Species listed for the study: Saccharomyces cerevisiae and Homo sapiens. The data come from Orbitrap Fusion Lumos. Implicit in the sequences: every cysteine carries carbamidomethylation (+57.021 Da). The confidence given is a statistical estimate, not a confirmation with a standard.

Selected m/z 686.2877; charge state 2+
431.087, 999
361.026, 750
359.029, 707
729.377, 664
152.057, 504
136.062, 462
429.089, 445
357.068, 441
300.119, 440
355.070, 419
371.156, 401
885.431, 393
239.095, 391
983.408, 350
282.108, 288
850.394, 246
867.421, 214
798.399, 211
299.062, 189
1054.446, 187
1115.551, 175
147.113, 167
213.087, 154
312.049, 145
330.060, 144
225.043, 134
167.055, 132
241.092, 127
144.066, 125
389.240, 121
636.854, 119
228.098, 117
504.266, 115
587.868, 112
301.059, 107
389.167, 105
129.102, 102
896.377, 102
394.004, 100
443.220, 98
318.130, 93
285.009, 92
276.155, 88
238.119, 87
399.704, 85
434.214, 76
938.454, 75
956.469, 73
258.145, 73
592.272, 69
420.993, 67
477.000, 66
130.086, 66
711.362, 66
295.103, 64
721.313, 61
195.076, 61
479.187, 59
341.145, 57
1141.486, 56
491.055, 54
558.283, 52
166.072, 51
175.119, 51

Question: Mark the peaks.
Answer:
147.113 → y1
276.155 → y2
389.240 → y3
504.266 → y4
729.377 → y6
896.377 → y7
983.408 → y8
1054.446 → y9
1141.486 → y10
144.066 → b1
318.130 → b3
389.167 → b4
129.102 → y1-H2O
130.086 → y1-NH3
258.145 → y2-H2O
711.362 → y6-H2O
798.399 → y7-H3PO4
399.704 → y7-H3PO4²⁺
885.431 → y8-H3PO4
443.220 → y8-H3PO4²⁺
956.469 → y9-H3PO4
213.087 → b2-H2O
300.119 → b3-H2O
371.156 → b4-H2O
341.145 → PQD internal

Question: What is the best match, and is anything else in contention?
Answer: [Acetyl]-TSSASS[Phospho]PQDLEK, 0.99

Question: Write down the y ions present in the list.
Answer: y1, y2, y3, y4, y6, y7, y8, y9 and y10.

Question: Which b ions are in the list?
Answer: b1, b3 and b4.

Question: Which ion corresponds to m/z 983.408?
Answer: m/z 983.408 corresponds to y8, i.e. the last 8 residues (SSPQDLEK), charge 1+.

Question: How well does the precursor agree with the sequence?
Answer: The m/z should be 686.2874 in theory, so the error is +0.4 ppm.